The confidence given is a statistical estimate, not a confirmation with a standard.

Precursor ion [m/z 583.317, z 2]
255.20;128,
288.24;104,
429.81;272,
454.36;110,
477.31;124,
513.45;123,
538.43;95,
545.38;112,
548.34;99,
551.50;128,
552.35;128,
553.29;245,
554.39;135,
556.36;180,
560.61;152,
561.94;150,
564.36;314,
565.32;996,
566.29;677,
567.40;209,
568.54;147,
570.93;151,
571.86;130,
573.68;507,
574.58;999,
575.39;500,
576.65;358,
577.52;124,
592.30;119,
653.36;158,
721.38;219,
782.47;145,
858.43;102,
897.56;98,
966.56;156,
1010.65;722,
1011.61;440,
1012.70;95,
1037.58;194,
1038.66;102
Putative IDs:
1. KAALEAQNALH [99%]
Mods: none
Formula: C50H84N16O16
Share of listed intensity explained: 44%
Bond coverage: 7 of 10
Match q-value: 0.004
Stretches of unproven order: A3-L4, A6-Q7, N8-A9
Labelled peaks: 454.36 is y4, 513.45 is b5, 556.36 is a6, 565.32 is y5-NH3, 574.58 is precursor-H2O(2+), 653.36 is y6, 782.47 is y7, 897.56 is b9, 966.56 is y9, 1010.65 is b10, 1011.61 is b10 M+1, 1037.58 is y10, 1038.66 is y10 M+1

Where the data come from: Species: Homo sapiens. Recorded for this sample: strain: MCF-10A; material: cells, GFP-CELF1 immunoprecipitate gel band; genotype: overexpression of GFP-tagged wild-type CELF1; extract: trypsin digest. Proteolysis was carried out with trypsin. Recorded with CID fragmentation (instrument: Orbitrap Fusion Lumos). Fragment m/z values are accurate only to about 0.5.